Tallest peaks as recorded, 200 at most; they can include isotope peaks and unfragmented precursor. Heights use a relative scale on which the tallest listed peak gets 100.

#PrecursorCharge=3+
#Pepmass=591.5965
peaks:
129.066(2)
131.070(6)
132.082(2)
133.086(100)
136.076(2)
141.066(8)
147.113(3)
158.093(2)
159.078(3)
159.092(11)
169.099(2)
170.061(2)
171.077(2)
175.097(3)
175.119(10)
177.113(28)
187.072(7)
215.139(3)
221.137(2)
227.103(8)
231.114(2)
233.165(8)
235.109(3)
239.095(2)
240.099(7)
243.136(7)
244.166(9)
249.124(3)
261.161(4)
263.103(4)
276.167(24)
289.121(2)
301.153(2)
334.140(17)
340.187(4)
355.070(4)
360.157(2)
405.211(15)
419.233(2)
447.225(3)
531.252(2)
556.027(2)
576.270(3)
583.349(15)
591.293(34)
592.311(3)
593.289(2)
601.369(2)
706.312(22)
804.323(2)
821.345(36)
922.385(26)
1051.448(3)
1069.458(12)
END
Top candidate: ADFLEQFTDDWETR (prob. 0.99)
Mods: none
Mass error: -0.7 ppm
Backbone bonds with an ion: 11 of 13
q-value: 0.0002
Neutral mass: 1771.768 Da
Residues the ladder does not order: A1-D2, D10-W11
Peak labels: y1-NH3 158.093, a2 159.078, immonium W 159.092, y1 175.119, b2 187.072, internal-LE-CO 215.139, internal-FT-H2O 231.114, internal-FL-CO 233.165, internal-DF-CO 235.109, internal-LE 243.136, internal-FT 249.124, internal-FL 261.161, internal-DF 263.103, y2 276.167, b3 334.140, y3 405.211, a4 419.233, b4 447.225, b5 576.270, y5 706.312, y6-NH3 804.323, y6 821.345, y7 922.385, y8-H2O 1051.448, y8 1069.458

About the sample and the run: The origin of the sample is Verticillium dahliae JR2. The sample was digested using trypsin. Tandem mass spectra were obtained on Q Exactive HF. Note that fragments of known charge are reported as if singly charged.